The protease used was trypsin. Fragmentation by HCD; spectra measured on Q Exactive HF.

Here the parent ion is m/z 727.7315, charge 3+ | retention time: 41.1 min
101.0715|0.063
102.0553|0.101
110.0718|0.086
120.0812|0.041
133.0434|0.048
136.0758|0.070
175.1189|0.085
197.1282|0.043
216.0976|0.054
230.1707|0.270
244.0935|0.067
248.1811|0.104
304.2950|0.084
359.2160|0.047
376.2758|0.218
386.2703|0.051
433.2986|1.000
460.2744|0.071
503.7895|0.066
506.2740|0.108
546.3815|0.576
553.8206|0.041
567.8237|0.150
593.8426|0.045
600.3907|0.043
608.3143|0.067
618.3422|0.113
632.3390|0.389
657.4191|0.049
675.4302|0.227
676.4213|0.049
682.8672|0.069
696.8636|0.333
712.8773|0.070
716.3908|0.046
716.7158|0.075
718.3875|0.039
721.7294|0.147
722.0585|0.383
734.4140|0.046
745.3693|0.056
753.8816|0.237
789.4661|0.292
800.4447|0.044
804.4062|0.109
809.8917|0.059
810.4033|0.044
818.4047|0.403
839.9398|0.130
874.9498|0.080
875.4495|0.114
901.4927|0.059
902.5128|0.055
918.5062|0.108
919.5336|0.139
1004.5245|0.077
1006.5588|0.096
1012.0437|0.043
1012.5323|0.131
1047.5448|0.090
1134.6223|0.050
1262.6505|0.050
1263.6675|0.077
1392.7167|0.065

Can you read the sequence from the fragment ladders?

The neutral mass of the precursor (m/z 727.7315, 3+) is 2180.173 Da.

y ions, from the C-terminus, starting at water plus a proton (19.018):
y1 376.2758: +357.2580 = K(+229.16)
y2 433.2986: +57.0228 = G
y3 546.3815: +113.0829 = L/I
y4 675.4302: +129.0487 = E
y5 789.4661: +114.0359 = N
y6 918.5062: +129.0401 = E
y7 1047.5448: +129.0386 = E
y9 1262.6505: +215.1057 = possibly N + T, or Q + S (order not shown)
Step from the last y ion to MH+: 918.53 = a gap that this step does not resolve

For the b series, read from the N-terminus and start from a proton (1.007):
b1 386.2703: +385.2630 = R with the terminal +229.16
b(n) 919.5336: +533.2633 = a gap that this step does not resolve
b(n) 1006.5588: +87.0252 = S
b(n) 1134.6223: +128.0635 = Q
b(n) 1263.6675: +129.0452 = E
b(n) 1392.7167: +129.0492 = E

These steps get as far as (+229.16)-R[gap 533.2633]SQEENELGK(+229.16), leaving the gaps open. L = Leu or Ile.

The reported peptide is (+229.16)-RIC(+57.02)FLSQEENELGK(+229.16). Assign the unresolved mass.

533.2633 = IC(+57.02)FL (calculated 533.267)
Calculated mass 2180.167 Da; observed 2180.173 Da.

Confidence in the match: 99%
Matched peaks: 101.0715 is Q immonium | 102.0553 is E immonium | 120.0812 is F immonium | 133.0434 is C(cam) immonium | 216.0976 is SQ internal | 230.1707 is cleaved tag | 244.0935 is EN internal | 376.2758 is y1 | 386.2703 is b1 | 433.2986 is y2 | 460.2744 is b5++ | 503.7895 is b6++ | 546.3815 is y3 | 567.8237 is b7++ | 632.3390 is b8++ | 657.4191 is y4-H2O | 675.4302 is y4 | 696.8636 is b9++ | 721.7294 is p-H2O+++ | 722.0585 is p-NH3+++ | 745.3693 is b10-NH3++ | 753.8816 is b10++ | 789.4661 is y5 | 809.8917 is b11-NH3++ | 818.4047 is b11++ | 874.9498 is b12++ | 875.4495 is b12++ isotope | 901.4927 is y6-NH3 | 902.5128 is b5-NH3 | 918.5062 is y6 | 919.5336 is b5 | 1006.5588 is b6 | 1047.5448 is y7 | 1134.6223 is b7 | 1262.6505 is y9 | 1263.6675 is b8 | 1392.7167 is b9